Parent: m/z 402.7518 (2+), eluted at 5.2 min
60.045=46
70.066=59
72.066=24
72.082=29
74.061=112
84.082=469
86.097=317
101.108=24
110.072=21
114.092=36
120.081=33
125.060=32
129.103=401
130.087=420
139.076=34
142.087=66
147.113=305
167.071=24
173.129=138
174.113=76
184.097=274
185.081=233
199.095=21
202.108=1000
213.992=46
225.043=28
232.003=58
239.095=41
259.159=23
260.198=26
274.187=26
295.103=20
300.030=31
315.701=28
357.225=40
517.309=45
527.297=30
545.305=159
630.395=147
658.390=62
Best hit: SLRTSLK
Confidence: 85%
Next best: n/a
Precursor error: +3.2 ppm | Explained intensity: 55% | Protein: Large ribosomal subunit protein uL18 (rplR, A0A0K2G9N2)
Peak labels: 60.045 a1+ | 74.061 imm. T | 84.082 imm. K-NH3 | 86.097 imm. L/I | 101.108 imm. K | 129.103 y1-H2O+ | 130.087 y1-NH3+ | 147.113 y1+ | 173.129 a2+ | 260.198 y2+ | 357.225 b3+ | 517.309 a5+ | 527.297 b5-H2O+ | 545.305 b5+ | 630.395 a6+ | 658.390 b6+

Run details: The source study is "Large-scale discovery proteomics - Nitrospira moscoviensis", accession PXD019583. The sample under study is from Nitrospira moscoviensis. Sample details: strain: M-1; genome: NZ_CP011801.1; material: cells; medium: NOB mineral salts medium with nitrite; setting: membrane bioreactor, steady state; extract: membrane protein fraction (DDM solubilised). Digestion protease: trypsin. Instrument used: Q Exactive.